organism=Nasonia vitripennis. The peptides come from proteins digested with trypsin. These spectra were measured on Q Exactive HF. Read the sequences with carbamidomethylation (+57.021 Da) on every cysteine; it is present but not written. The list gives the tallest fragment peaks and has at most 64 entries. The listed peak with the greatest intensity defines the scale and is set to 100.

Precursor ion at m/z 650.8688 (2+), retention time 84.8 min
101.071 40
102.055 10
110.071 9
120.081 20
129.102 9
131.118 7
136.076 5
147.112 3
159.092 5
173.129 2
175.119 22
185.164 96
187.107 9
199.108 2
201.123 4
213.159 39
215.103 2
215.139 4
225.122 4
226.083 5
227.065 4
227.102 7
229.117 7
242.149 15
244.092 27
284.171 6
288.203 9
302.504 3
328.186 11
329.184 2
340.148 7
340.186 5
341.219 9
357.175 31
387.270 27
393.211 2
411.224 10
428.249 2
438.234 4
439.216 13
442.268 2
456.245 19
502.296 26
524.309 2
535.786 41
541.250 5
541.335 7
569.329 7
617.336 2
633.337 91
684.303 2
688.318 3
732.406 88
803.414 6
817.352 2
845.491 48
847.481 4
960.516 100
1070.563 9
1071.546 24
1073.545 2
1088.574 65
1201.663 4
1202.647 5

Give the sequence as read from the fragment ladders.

A neutral mass of 1299.723 Da follows from the precursor at m/z 650.8688 with charge 2+.

In the y series, reading runs from the C-terminus and begins at water plus a proton (19.018):
y1 175.119: +156.101 = R
y2 288.203: +113.084 = L/I
y3 387.270: +99.067 = V
y4 502.296: +115.026 = D
y5 633.337: +131.041 = M
y6 732.406: +99.069 = V
y7 845.491: +113.085 = L/I
y8 960.516: +115.025 = D
y9 1088.574: +128.058 = Q
y10 1201.663: +113.089 = L/I
Delta mass, final y ion to intact peptide (MH+): 99.07 = V

The b ions, taken from the N-terminus, build up from a proton (1.007):
b2 213.159: +212.152 = a gap that may be L/I + V (this step gives no order)
b3 341.219: +128.060 = Q
b4 456.245: +115.026 = D
b5 569.329: +113.084 = L/I

The matching sequence is VLQDLVMDVLR, which has a calculated mass of 1299.722 Da. Caveat: nothing in these steps tells L from I.

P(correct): 0.99
Marked peaks:
y1+: 175.12
y2+: 288.20
y3+: 387.27
y4+: 502.30
y5+: 633.34
y6+: 732.41
y7+: 845.49
y8+: 960.52
y9+: 1088.57
y10+: 1201.66
b2+: 213.16
b3+: 341.22
b4+: 456.25
b5+: 569.33
y9-H2O+: 1070.56
y9-NH3+: 1071.55
y9-H2O++: 535.79
b4-H2O+: 438.23
b4-NH3+: 439.22
a2+: 185.16
a4+: 428.25
a5+: 541.34
int DV-CO: 187.11
int DL-CO: 201.12
int DV: 215.10
int DL: 229.12
int LQ: 242.15
int QD: 244.09
int DLV: 328.19
int LQD: 357.18
immonium Q: 101.07